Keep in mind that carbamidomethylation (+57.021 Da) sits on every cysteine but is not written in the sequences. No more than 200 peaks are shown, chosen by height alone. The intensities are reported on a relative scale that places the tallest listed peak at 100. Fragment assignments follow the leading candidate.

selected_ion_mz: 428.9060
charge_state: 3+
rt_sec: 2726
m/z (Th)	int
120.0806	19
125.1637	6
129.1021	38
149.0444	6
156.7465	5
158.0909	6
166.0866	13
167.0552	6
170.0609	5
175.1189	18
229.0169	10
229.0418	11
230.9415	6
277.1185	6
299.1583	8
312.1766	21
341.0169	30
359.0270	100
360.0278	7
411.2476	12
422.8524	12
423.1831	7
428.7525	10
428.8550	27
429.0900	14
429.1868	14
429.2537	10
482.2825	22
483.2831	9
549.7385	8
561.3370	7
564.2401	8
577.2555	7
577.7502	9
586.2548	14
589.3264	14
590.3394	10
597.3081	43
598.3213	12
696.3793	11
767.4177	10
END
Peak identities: 120.08 -> immonium F | 158.09 -> y1-NH3+ | 175.12 -> y1+ | 299.16 -> y5++ | 312.18 -> y2+ | 411.25 -> y3+ | 482.28 -> y4+ | 483.28 -> y4+ iso1 | 561.34 -> a5+ | 589.33 -> b5+ | 597.31 -> y5+ | 696.38 -> y6+ | 767.42 -> y7+
Plausible peptides:
1. KFELAVDAVHR (firm, 99%)
Elemental formula: C58H93N17O16; Bond coverage: 7 of 10; Protein's organism: Homo sapiens; Precursor neutral mass: 1283.696 Da; Order not fixed by the main ion series: K1-L4

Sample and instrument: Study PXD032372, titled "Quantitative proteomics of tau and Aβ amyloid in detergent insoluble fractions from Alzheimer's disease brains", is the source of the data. Sample source (organism): Homo sapiens. Experimental condition: material: frontal cortex; clinical group: Alzheimer's disease. Digestion enzyme: Lys-N. Setup: Orbitrap Eclipse, HCD.